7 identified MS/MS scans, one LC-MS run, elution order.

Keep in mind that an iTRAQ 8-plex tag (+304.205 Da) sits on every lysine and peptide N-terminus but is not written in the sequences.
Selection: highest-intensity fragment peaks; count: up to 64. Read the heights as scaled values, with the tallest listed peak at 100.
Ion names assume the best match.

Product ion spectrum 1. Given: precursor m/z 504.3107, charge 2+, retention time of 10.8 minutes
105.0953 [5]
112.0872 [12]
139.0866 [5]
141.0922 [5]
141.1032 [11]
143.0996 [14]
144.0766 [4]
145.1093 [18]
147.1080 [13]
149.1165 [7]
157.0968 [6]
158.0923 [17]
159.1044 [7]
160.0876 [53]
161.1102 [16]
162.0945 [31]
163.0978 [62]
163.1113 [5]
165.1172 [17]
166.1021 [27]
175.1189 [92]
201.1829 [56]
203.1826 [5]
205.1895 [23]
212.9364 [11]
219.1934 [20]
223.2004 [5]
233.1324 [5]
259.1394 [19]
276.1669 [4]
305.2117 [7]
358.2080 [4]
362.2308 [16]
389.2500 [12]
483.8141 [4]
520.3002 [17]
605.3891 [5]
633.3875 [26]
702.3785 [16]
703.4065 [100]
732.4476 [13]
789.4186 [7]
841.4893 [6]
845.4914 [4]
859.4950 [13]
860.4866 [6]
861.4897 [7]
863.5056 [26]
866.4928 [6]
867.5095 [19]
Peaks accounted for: 112.09 [immonium R-NH3], 158.09 [y1-NH3], 175.12 [y1], 259.14 [y2-NH3], 276.17 [y2], 305.21 [intact tag], 358.21 [y3-NH3], 362.23 [b1], 520.30 [b3], 605.39 [a4], 633.39 [b4], 732.45 [b5]
Putative peptide: GTGIVTR
ID confidence: 95%

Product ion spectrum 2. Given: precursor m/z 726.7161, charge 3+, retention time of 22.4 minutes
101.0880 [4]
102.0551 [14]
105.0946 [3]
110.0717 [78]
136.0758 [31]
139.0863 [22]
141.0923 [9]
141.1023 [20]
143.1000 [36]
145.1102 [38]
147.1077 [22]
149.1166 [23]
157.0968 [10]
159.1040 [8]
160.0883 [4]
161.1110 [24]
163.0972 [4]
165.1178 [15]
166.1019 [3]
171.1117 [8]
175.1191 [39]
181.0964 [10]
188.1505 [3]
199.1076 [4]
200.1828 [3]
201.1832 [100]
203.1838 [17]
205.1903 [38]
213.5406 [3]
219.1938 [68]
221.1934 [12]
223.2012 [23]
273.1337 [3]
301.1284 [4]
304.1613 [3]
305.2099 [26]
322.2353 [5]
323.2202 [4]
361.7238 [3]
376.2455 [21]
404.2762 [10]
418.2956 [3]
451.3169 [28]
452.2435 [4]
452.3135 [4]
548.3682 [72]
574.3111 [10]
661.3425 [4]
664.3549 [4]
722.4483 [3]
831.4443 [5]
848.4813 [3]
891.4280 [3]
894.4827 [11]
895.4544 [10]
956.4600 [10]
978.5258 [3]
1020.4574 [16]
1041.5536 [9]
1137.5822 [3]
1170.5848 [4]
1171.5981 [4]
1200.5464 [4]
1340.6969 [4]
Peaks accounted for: 102.06 [immonium E], 175.12 [y1], 305.21 [intact tag], 361.72 [y3²⁺], 376.25 [b1], 574.31 [b3-CH4SO], 661.34 [b4-CH4SO], 722.45 [y3], 831.44 [b6-CH4SO], 894.48 [y5], 895.45 [b6], 1041.55 [y6], 1137.58 [b8], 1170.58 [y7], 1171.60 [y7 iso1], 1340.70 [y9]
Putative peptide: AM[+15.9949]DSLGIEFGDKDR
ID confidence: 90%
Source protein: Guanine nucleotide-binding protein G(o) subunit alpha (A0A3Q1EXH1)

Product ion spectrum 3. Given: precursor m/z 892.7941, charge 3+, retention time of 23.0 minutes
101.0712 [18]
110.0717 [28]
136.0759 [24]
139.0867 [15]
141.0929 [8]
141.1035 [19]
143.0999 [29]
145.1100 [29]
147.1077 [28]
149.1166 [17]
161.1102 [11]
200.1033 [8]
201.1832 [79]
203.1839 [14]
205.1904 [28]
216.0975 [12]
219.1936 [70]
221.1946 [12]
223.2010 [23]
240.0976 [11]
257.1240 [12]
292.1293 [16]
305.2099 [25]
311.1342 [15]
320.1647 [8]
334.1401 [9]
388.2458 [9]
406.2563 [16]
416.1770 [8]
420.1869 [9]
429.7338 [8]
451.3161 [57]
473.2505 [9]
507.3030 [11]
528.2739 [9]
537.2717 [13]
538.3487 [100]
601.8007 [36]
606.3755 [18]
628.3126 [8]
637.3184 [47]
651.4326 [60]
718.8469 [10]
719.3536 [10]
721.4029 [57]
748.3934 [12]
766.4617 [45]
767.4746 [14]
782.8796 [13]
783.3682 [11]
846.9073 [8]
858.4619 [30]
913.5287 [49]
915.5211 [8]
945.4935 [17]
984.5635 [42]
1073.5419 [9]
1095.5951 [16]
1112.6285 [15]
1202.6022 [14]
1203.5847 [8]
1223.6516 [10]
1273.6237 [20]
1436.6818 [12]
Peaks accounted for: 101.07 [immonium Q], 110.07 [immonium H], 136.08 [immonium Y], 200.10 [internal-QA], 216.10 [internal-SQ], 257.12 [internal-QQ], 292.13 [internal-YQ], 305.21 [intact tag], 334.14 [internal-AFD], 406.26 [b1], 416.18 [internal-SQEA], 420.19 [internal-YQQ], 429.73 [b5²⁺], 451.32 [y1], 473.25 [b6²⁺], 507.30 [b2], 528.27 [b7-H2O²⁺], 537.27 [b7²⁺], 538.35 [y2], 601.80 [b8²⁺], 606.38 [b3], 628.31 [b9-H2O²⁺], 637.32 [b9²⁺], 651.43 [y3], 718.85 [b10²⁺], 719.35 [b10²⁺ iso1], 721.40 [b4], 766.46 [y4], 782.88 [b11²⁺], 846.91 [b12²⁺], 858.46 [b5], 913.53 [y5], 945.49 [b6], 984.56 [y6], 1073.54 [b7], 1095.60 [y7-NH3], 1112.63 [y7], 1202.60 [b8], 1223.65 [y8-NH3], 1273.62 [b9], 1436.68 [b10]
Putative peptide: TTVDHSQEAYQQAFDISK
ID confidence: 99%
Source protein: Tyrosine 3-monooxygenase/tryptophan 5-monooxygenase activation protein beta (A0A3Q1EX48)

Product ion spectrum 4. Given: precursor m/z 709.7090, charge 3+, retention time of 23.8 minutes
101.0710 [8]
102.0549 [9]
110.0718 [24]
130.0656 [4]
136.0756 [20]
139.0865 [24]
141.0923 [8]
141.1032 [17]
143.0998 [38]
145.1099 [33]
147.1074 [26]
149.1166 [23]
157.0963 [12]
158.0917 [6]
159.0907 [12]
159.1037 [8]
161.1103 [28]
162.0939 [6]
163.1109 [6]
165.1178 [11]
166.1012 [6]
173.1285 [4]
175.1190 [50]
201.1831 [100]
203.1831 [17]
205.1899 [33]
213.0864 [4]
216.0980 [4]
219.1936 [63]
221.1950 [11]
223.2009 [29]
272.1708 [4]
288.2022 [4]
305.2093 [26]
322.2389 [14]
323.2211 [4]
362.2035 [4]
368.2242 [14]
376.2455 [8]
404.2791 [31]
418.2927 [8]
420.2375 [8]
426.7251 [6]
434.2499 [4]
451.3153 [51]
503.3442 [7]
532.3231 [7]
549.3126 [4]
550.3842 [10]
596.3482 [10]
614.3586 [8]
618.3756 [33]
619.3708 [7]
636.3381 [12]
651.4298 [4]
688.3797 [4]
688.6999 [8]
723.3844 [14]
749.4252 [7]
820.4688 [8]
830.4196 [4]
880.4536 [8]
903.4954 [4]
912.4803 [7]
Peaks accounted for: 101.07 [immonium Q], 102.05 [immonium E], 158.09 [y1-NH3], 175.12 [y1], 288.20 [y2], 305.21 [intact tag], 404.28 [b1], 503.34 [b2], 549.31 [y5], 618.38 [b3], 636.34 [y6], 688.38 [parent-CH4SO³⁺], 749.43 [y7], 820.47 [y8]
Putative peptide: VVDEREQM[+15.9949]AISGGFIR
ID confidence: 99%

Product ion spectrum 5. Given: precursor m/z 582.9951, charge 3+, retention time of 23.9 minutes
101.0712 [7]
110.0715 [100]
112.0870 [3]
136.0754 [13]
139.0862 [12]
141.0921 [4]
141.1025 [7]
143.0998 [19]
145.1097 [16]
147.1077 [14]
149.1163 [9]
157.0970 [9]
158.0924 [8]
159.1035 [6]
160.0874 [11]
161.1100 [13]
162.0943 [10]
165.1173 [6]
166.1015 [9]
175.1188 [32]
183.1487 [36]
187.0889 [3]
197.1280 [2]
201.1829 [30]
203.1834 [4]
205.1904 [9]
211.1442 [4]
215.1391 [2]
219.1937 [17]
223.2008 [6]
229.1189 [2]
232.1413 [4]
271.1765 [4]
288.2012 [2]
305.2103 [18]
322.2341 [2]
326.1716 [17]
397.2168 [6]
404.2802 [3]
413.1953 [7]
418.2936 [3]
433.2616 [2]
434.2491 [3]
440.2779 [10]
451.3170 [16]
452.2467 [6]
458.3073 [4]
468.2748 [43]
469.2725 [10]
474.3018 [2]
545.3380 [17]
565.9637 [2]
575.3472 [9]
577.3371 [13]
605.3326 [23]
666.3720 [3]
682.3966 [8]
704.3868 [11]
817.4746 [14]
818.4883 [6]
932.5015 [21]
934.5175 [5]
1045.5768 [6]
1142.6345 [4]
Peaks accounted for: 110.07 [immonium H], 112.09 [immonium R-NH3], 136.08 [immonium Y], 158.09 [y1-NH3], 175.12 [y1], 183.15 [internal-PI-CO], 211.14 [internal-PI], 229.12 [internal-ID], 271.18 [y2-NH3], 288.20 [y2], 305.21 [intact tag], 326.17 [internal-PID], 440.28 [a1], 468.27 [b1], 474.30 [y4], 575.35 [y5], 577.34 [a2], 605.33 [b2], 704.39 [y6], 817.47 [y7], 932.50 [y8], 1045.58 [y9], 1142.63 [y10]
Putative peptide: YHPIDIETSVIR
ID confidence: 99%

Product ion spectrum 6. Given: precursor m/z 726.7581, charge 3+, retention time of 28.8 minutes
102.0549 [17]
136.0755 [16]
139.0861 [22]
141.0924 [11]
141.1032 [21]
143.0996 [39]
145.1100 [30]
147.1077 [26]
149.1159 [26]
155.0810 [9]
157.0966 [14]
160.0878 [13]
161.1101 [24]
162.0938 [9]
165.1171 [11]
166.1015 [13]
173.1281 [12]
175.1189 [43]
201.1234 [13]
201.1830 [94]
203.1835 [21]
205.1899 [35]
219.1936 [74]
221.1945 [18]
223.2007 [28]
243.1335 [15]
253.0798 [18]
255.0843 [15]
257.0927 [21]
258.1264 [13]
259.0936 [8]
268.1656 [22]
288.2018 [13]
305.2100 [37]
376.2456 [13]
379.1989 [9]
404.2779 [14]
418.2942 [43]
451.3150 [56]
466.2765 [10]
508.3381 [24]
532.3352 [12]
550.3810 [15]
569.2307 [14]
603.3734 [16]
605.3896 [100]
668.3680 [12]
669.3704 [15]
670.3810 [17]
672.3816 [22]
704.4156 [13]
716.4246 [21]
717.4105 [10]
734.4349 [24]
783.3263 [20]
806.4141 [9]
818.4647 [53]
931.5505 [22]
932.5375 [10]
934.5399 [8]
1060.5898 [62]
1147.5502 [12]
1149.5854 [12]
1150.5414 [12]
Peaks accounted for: 102.05 [immonium E], 305.21 [intact tag], 418.29 [b1], 451.32 [y1], 508.34 [y2], 532.34 [b2], 603.37 [b3], 605.39 [y3], 672.38 [y10-NH3²⁺], 704.42 [b4], 716.42 [y4-H2O], 717.41 [y4-NH3], 734.43 [y4], 818.46 [b5], 931.55 [b6], 934.54 [y6], 1060.59 [b7]
Putative peptide: LNATNIELATVEPGK
ID confidence: 99%
Source protein: Proteasome subunit alpha type (A0A3Q1GRR1)

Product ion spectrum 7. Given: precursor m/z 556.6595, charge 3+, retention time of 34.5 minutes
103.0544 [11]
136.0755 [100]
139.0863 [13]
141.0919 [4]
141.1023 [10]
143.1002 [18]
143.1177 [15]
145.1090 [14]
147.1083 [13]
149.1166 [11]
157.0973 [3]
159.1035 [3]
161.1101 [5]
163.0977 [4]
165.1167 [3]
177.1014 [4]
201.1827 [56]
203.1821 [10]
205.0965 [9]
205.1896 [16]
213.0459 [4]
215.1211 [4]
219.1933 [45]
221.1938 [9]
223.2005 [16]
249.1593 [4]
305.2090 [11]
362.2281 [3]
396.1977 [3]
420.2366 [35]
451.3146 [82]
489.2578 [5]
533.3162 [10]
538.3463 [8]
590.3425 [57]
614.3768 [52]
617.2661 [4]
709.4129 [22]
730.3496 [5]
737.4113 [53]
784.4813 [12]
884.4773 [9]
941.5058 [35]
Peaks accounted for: 136.08 [immonium Y], 177.10 [internal-GF-CO], 205.10 [internal-GF], 305.21 [intact tag], 420.24 [b1], 451.31 [y1], 533.32 [b2], 590.34 [b3], 614.38 [y2], 709.41 [a4], 737.41 [b4], 784.48 [y4], 884.48 [b5], 941.51 [b6]
Putative peptide: DLGFFGLYK
ID confidence: 99%

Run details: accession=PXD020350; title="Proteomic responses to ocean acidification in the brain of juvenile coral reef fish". The sample analysed here came from Acanthochromis polyacanthus. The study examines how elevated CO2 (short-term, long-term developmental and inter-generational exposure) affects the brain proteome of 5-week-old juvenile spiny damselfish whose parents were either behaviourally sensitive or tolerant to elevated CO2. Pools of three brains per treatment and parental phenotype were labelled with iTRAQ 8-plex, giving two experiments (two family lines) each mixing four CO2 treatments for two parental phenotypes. Sample details: material: whole brain; time: juvenile, 5 weeks old; extract: protein, tryptic peptides, SCX fractionated; mixed channels: control and elevated CO2 (short-term, long-term, inter-generational) for sensitive and tolerant parental phenotypes. The protease here was trypsin. Instrument of acquisition: Q Exactive HF.